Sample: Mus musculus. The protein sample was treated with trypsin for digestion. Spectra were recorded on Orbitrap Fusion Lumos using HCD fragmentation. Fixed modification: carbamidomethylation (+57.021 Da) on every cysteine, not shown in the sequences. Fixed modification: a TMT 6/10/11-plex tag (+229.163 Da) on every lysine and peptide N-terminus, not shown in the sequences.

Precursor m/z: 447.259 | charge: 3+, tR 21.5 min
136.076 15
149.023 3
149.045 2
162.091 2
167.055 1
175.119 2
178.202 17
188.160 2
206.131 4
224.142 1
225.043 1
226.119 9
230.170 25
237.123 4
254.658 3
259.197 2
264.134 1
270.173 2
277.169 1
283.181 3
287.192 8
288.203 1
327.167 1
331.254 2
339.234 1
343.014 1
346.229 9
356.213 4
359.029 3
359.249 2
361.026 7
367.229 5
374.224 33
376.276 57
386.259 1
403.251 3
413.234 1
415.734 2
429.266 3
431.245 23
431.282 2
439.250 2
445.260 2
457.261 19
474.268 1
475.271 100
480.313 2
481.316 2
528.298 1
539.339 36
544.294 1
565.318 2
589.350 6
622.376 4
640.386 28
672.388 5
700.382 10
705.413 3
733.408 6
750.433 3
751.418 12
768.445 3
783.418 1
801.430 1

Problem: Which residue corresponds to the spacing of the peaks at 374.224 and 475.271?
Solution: They sit 101.047 apart, and that matches threonine (T) (residue mass 101.048).

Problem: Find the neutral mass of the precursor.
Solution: The m/z less the proton mass (1.00728), all multiplied by 3, is 1338.755 Da.

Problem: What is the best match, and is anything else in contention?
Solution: GSTPQTYK, 99%

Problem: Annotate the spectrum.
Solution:
136.08,imm(Y)
226.12,int PQ
230.17,tag ion
259.20,a1
270.17,y2(2+)
287.19,b1
327.17,int TPQ
346.23,a2
356.21,b2-H2O
359.25,y1-NH3
374.22,b2
376.28,y1
457.26,b3-H2O
475.27,b3
539.34,y2
622.38,y3-H2O
640.39,y3
672.39,a5
700.38,b5
750.43,y4-H2O
751.42,y4-NH3
768.45,y4
783.42,b6-H2O
801.43,b6

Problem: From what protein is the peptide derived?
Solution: Immunoglobulin heavy constant mu (Ighm, P01872), residues 171 to 178.

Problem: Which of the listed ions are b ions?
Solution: b1, b2, b3, b5 and b6.

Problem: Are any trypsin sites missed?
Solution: Count: 0.

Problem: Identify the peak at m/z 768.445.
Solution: Assignment for m/z 768.445: y4, i.e. the last 4 residues (QTYK), charge 1+.